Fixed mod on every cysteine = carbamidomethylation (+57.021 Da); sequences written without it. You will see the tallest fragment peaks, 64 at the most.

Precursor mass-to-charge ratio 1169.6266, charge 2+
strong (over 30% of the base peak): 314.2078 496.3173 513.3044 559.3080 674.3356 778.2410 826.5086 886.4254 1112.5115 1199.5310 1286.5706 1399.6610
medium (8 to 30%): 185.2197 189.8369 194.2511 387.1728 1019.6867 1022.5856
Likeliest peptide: TVLLSIQALLSSPEPDDPLDSK
Confidence in the match: good
Formula: C103H172N24O37 | Theoretical neutral mass: 2337.2315 Da | Precursor error: +3.0 ppm | Explained intensity: 70% | Bonds covered: 9 of 21 | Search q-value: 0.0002 | Neutral mass: 2337.239 Da | Order taken from the database: T1-L3, L4-A8, P13-E14, P15-D16, P18-K22
Identified fragments:
m/z 559.3080: y5
m/z 886.4254: y8
m/z 1286.5706: y12
m/z 1112.5115: y10
m/z 1199.5310: y11
m/z 314.2078: b3
m/z 1399.6610: y13
m/z 826.5086: b8
m/z 674.3356: y6
m/z 496.3173: b5-H2O

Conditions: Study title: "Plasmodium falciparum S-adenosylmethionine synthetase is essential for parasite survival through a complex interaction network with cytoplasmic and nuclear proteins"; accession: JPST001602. Sample conditions: organism: Plasmodium falciparum; strain: NF54; extract: streptavidin pull-down of biotinylated proteins; method: nanoLC-MS/MS Orbitrap Exploris 480 DDA positive mode. The sample was digested using trypsin. MS/MS fragmentation: HCD.